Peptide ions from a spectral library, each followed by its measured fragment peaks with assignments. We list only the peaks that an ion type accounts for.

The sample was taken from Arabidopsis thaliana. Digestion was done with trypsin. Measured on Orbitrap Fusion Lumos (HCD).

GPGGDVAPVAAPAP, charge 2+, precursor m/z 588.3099
116.071	999	y1
155.082	46	b2
169.098	718	y2-H2O
187.108	184	y2
212.104	58	b3
240.136	73	int. AAP
268.167	127	int. VAP
284.162	489	y3
327.132	219	int. PGGD
339.203	145	int. APVA
343.162	209	int. GDVA
355.198	75	y4
366.142	163	b5-H2O
384.153	175	b5
536.253	59	b7-H2O
554.261	211	b7
651.314	75	b8
750.373	258	b9
821.418	388	b10
874.454	73	b11-H2O
892.452	559	b11
989.524	49	b12
Match probability: 95%